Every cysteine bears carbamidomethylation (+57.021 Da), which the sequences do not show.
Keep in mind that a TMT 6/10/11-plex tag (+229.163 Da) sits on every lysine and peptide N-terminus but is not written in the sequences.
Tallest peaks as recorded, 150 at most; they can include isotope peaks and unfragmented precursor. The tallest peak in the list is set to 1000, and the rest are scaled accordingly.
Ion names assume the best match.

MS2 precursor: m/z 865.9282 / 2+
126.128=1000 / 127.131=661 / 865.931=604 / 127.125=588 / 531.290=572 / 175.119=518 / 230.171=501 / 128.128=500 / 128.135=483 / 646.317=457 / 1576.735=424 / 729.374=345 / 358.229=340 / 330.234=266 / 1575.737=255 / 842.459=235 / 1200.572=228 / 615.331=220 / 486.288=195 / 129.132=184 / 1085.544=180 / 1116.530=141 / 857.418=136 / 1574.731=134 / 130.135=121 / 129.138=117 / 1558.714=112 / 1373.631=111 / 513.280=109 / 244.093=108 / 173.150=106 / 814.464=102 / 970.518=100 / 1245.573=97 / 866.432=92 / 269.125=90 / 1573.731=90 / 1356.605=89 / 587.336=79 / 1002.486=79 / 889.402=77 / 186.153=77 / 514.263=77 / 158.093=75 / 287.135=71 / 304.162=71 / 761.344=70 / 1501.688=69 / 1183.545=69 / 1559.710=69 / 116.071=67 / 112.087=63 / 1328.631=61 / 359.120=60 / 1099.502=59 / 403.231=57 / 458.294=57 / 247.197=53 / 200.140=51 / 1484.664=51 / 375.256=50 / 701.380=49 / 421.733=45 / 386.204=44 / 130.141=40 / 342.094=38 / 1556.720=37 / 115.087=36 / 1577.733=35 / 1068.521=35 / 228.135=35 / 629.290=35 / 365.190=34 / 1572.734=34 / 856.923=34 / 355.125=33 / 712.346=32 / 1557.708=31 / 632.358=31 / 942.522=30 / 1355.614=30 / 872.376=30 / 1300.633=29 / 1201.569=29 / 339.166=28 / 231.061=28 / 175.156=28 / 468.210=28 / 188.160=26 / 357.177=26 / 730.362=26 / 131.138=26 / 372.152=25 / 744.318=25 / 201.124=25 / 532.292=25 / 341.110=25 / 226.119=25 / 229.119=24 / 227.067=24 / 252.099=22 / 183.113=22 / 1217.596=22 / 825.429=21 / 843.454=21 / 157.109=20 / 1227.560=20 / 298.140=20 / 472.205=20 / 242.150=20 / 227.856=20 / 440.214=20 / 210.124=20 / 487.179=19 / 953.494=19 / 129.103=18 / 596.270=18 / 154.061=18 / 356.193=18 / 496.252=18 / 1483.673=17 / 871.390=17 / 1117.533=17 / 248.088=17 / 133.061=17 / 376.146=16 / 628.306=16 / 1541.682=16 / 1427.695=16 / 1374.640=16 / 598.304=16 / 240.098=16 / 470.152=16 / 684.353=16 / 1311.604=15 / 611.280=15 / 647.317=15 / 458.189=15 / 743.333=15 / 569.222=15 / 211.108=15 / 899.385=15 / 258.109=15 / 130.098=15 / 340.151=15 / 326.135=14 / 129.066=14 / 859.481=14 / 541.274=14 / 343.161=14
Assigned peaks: 112.087 -> imm. R-NH3; 126.128 -> reporter ion; 127.125 -> reporter ion; 127.131 -> reporter ion; 128.128 -> reporter ion; 128.135 -> reporter ion; 129.132 -> reporter ion; 129.138 -> reporter ion; 130.135 -> reporter ion; 130.141 -> reporter ion; 131.138 -> reporter ion; 157.109 -> y1-H2O; 158.093 -> y1-NH3; 175.119 -> y1; 200.140 -> NL-CO internal; 201.124 -> VE-CO internal; 211.108 -> VE-H2O internal; 228.135 -> NL internal; 229.119 -> VE internal; 230.171 -> whole tag; 231.061 -> DD internal; 240.098 -> QE-H2O internal; 242.150 -> LQ internal; 244.093 -> EN internal; 258.109 -> QE internal; 287.135 -> y2-NH3; 304.162 -> y2; 330.234 -> a1; 339.166 -> ENL-H2O internal; 343.161 -> DQV internal; 356.193 -> NLQ internal; 357.177 -> ENL internal; 358.229 -> b1; 359.120 -> QDD internal; 372.152 -> QEN internal; 386.204 -> y3-NH3; 403.231 -> y3; 458.189 -> DDQV internal; 458.294 -> a2; 472.205 -> LQDD internal; 486.288 -> b2; 487.179 -> QDDQ internal; 513.280 -> y4-H2O; 514.263 -> y4-NH3; 531.290 -> y4; 532.292 -> y4 isotope; 587.336 -> a3; 598.304 -> b3-NH3; 615.331 -> b3; 628.306 -> y5-H2O; 629.290 -> y5-NH3; 646.317 -> y5; 647.317 -> y5 isotope; 701.380 -> a4; 712.346 -> b4-NH3; 729.374 -> b4; 743.333 -> y6-H2O; 744.318 -> y6-NH3; 761.344 -> y6; 814.464 -> a5; 825.429 -> b5-NH3; 842.459 -> b5; 856.923 -> p-H2O++; 857.418 -> p-NH3++; 865.931 -> p++; 866.432 -> p++ isotope; 871.390 -> y7-H2O; 872.376 -> y7-NH3; 889.402 -> y7; 942.522 -> a6; 953.494 -> b6-NH3; 970.518 -> b6; 1002.486 -> y8; 1068.521 -> b7-NH3; 1085.544 -> b7; 1099.502 -> y9-NH3; 1116.530 -> y9; 1117.533 -> y9 isotope; 1183.545 -> b8-NH3; 1200.572 -> b8; 1201.569 -> b8 isotope; 1227.560 -> y10-H2O; 1245.573 -> y10; 1300.633 -> a9; 1311.604 -> b9-NH3; 1328.631 -> b9; 1355.614 -> y11-H2O; 1356.605 -> y11-NH3; 1373.631 -> y11; 1374.640 -> y11 isotope; 1427.695 -> b10
Putative peptide: QQENLQDDQVER
How sure: secure
Other contenders: none
Formula: C67[13C]4H116N21[15N]O28 | Bonds covered: 11 of 11 | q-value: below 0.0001 | Source protein: DNA polymerase delta catalytic subunit (PolD1, P54358) | Protein positions: 617-628 | Protein's organism: Drosophila melanogaster | Precursor neutral mass: 1729.842 Da

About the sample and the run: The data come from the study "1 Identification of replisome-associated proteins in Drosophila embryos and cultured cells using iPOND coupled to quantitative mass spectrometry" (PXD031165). The sample is from Drosophila melanogaster. The sample: extract: iPOND streptavidin pull-down of EdU-labelled nascent chromatin; multiplexed conditions: EdU pulse and thymidine chase replicates. enzyme=trypsin. Fragmentation = HCD.